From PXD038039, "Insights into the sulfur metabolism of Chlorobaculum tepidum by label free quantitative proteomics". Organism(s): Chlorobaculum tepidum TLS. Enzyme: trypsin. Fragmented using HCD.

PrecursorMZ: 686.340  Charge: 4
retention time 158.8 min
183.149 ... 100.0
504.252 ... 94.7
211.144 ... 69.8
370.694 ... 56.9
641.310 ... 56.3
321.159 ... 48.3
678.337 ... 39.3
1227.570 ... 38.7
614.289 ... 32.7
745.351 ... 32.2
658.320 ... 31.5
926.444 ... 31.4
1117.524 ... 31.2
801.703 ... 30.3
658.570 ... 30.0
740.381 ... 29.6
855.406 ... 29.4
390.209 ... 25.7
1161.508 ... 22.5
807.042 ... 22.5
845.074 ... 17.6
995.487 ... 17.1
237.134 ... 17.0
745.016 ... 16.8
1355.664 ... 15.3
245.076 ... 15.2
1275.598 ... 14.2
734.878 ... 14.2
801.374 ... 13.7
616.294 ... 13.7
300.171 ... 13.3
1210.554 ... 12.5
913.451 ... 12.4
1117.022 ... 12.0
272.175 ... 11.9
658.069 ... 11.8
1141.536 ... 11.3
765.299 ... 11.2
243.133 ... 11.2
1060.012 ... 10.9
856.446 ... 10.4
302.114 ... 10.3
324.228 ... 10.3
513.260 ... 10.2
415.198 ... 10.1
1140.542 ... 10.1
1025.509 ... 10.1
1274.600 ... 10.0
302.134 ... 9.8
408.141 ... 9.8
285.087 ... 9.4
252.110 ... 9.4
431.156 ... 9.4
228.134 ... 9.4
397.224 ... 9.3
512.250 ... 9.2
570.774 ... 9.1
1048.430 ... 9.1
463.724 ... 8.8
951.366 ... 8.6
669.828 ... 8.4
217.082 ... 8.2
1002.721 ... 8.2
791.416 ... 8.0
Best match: LPLWDEYDELIKSDVADVHNTGGR [secure]
Formula: C121H184N32O41
Calculated mass: 2741.3297 Da
Explained intensity: 87%
Peak labels: 183.15 a(2), 504.25 y(5), 211.14 b(2), 370.69 y(7) 2+, 641.31 y(6), 321.16 y(6) 2+, 678.34 y(13) 2+, 1227.57 y(12), 614.29 y(12) 2+, 745.35 y(20) 3+ 13C, 658.32 y(23) 4+ 13C, 926.44 y(9), 1117.52 y(20) 2+ 13C, 658.57 y(23) 4+ 13C2, 740.38 y(7), 855.41 y(8), 390.21 y(4), 1161.51 b(9), 807.04 y(21) 3+, 237.13 int VH, 745.02 y(20) 3+, 1355.66 y(13), 245.08 int DE, 1275.60 b(10) 13C, 734.88 y(14) 2+, 300.17 int LW, 1210.55 y(12)-NH3, 913.45 y(17) 2+, 1117.02 y(20) 2+, 272.18 int LW-CO, 658.07 y(23) 4+, 1141.54 y(11) 13C, 243.13 int EL, 302.11 int WD, 324.23 b(3), 513.26 y(10) 2+, 415.20 int LWD, 1140.54 y(11), 1025.51 y(10), 1274.60 b(10), 302.13 int SDV, 408.14 int DEY, 252.11 int HN, 431.16 int WDE, 397.22 int PLW, 512.25 int PLWD, 570.77 y(11) 2+, 463.72 y(9) 2+, 669.83 y(13)-NH3 2+, 217.08 int DE-CO, 791.42 y(15) 2+